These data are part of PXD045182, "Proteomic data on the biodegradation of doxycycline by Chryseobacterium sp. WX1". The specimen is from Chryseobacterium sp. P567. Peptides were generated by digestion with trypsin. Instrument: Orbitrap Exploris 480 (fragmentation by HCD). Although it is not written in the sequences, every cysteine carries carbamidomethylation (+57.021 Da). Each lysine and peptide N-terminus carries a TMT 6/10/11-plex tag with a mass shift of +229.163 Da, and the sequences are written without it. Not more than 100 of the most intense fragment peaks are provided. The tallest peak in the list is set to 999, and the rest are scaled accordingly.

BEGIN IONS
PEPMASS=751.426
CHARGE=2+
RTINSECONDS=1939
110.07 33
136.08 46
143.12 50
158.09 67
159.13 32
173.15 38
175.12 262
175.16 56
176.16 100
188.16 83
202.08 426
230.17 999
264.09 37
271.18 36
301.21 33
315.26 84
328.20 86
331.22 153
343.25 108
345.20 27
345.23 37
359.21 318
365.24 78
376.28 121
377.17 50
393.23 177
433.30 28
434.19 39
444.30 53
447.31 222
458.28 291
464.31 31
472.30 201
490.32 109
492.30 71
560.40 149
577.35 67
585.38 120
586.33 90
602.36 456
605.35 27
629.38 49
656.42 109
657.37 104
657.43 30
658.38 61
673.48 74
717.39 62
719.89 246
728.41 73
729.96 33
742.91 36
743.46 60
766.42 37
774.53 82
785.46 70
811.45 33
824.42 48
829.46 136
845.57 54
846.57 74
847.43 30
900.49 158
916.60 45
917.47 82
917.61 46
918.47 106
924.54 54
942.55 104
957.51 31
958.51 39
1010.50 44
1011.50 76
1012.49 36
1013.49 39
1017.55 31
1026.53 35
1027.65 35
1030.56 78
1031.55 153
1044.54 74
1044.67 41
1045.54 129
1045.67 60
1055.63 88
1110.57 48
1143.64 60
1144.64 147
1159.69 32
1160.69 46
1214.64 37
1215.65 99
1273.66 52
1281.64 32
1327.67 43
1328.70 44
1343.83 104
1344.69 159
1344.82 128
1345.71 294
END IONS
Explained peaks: y1 175.12, y3 345.23, y6 602.36, y7 717.39, y9 917.47, y10 1030.56, y11 1143.64, b1 359.21, b2 472.30, b3 585.38, b4 656.42, b5 785.46, b6 900.49, b7 957.51, b8 1044.54, b10 1214.64, y1-NH3 158.09, y2-NH3 271.18, y3-NH3 328.20, b8-H2O 1026.53, a1 331.22, a2 444.30, prec-NH3(2+) 742.91, whole tag 230.17
ID: ELLAEDGSIGIR
Certainty: 0.99
Mods: only the fixed ones | Formula: C62[13C]4H113N16[15N]O22 | Theoretical neutral mass: 1500.8351 Da | Share of listed intensity explained: 37% | Bonds covered: 11 of 11 | Order not shown by the fragments: none